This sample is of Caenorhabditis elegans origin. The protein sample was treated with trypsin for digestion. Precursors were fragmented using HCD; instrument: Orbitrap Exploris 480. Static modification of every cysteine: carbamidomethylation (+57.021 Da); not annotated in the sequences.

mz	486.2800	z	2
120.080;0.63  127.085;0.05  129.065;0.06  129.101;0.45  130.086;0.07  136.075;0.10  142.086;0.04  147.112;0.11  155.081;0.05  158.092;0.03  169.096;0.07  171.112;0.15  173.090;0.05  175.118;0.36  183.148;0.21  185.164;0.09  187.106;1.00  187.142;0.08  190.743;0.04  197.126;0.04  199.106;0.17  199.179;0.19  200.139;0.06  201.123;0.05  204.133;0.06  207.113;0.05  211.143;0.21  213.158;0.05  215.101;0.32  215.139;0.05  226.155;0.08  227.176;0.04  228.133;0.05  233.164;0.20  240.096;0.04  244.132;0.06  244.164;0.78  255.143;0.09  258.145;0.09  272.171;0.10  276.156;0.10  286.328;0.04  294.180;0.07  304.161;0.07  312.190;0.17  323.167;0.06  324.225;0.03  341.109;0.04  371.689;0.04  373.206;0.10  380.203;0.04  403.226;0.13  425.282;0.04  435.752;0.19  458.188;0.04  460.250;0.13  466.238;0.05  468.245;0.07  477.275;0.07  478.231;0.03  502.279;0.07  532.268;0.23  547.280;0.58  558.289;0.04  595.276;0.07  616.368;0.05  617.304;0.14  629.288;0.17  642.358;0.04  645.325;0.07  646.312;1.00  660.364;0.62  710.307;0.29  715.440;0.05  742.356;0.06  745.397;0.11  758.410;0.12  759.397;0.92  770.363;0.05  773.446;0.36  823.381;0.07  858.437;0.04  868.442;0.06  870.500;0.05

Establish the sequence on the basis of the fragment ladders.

Taking the precursor at m/z 486.2800 with its charge of 2+, we get a neutral mass of 970.545 Da.

y-ion ladder, read starting at the C-terminus, from H2O plus a proton (19.018):
y1 175.118: +156.100 = R
y2 272.171: +97.053 = P
y4 460.250: +188.079 = a gap that fits G + M, or S + T (order open)
y5 547.280: +87.030 = S
y6 660.364: +113.084 = L/I
y7 773.446: +113.082 = L/I
y8 870.500: +97.054 = P
The last y ion falls 101.05 short of MH+, which corresponds to T

Take a proton (1.007) as the start and read the b series from the N-terminus:
b2 199.106: +198.099 = a gap that fits P + T (order open)
b3 312.190: +113.084 = L/I

So far the sequence reads TPLLS[188.079 Da]PR, with masses in place of the unread parts. L stands for leucine or isoleucine, which have the same mass.

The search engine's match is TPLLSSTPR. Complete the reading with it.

The gap of 188.079 is ST, calculated 188.080.
Whole peptide: calculated 970.545 Da, measured 970.545.

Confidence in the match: 0.99
Explained peaks:
158.092,y1-NH3
171.112,a2
175.118,y1
199.106,b2
255.143,y2-NH3
272.171,y2
294.180,b3-H2O
312.190,b3
324.225,internal-PLL
435.752,y8++
460.250,y4
477.275,precursor-H2O++
547.280,y5
642.358,y6-H2O
660.364,y6
773.446,y7
870.500,y8